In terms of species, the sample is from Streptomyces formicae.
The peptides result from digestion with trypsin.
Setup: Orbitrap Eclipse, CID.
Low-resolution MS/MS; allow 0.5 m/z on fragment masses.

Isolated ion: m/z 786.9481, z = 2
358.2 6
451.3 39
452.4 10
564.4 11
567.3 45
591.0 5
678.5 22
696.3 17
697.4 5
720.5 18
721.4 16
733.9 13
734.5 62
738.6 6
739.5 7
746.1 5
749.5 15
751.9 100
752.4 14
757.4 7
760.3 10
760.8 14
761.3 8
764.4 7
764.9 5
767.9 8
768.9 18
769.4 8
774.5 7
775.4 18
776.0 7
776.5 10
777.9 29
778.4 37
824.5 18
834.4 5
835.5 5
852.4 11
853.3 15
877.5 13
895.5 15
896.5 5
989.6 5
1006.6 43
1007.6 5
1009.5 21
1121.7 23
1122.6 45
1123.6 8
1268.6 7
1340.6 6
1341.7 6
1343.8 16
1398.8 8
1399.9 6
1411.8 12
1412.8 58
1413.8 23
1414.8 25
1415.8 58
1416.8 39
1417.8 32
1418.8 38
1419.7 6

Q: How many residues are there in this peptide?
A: Residues: 8.

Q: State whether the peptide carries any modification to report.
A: Yes, the peptide carries a TMTpro tag on the N-terminus and a TMTpro tag on K8.

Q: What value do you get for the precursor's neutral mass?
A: Multiplying (m/z − 1.00728) by 2 gives a neutral mass of 1571.882 Da.

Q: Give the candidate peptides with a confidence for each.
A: (tmtpro)-FDEQANIK(tmtpro) (confident, 99%)

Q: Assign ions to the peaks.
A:
y1	451.3
y2	564.4
b2	567.3
y3	678.5
b3	696.3
b3 13C	697.4
y4	749.5
precursor-H2O++	778.4
b4	824.5
y5	877.5
b5	895.5
b5 13C	896.5
y6-NH3	989.6
y6	1006.6
y6 13C	1007.6
b6	1009.5
y7	1121.7
b7	1122.6
b7 13C	1123.6

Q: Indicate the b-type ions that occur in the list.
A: b2, b3, b4, b5, b6 and b7.

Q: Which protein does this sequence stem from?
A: Polyphosphate kinase (ppk, A0A291QBH5), residues 497 to 504.

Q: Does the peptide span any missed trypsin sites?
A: There are none.